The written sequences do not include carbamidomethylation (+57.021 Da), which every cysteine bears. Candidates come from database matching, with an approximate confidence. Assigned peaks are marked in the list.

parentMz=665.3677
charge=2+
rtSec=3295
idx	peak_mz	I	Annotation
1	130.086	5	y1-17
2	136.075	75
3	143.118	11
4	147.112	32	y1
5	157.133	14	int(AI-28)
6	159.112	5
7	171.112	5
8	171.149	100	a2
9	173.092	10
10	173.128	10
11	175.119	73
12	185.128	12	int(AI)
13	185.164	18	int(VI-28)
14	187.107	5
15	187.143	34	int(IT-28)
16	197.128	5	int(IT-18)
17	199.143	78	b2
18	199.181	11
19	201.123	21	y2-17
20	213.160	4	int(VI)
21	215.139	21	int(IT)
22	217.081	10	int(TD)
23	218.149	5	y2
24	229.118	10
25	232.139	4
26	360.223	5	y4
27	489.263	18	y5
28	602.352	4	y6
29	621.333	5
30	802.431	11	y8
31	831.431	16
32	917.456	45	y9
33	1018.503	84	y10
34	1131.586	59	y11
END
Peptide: VVITDEAIEAAAK
Match probability: 99%
Modified residues: none | Theoretical neutral mass: 1328.7187 Da | Mass error: +1.6 ppm | Intensity explained: 71% | Cleavages seen: 9 of 12 | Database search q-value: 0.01 | Measured neutral mass: 1328.721 Da

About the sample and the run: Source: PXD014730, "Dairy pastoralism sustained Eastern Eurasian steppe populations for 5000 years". Conditions of this sample: organism: Homo sapiens (ancient); material: dental calculus; extract: demineralized, SP3 protein extraction. Digestion was done with trypsin. For these measurements the instrument was Q Exactive.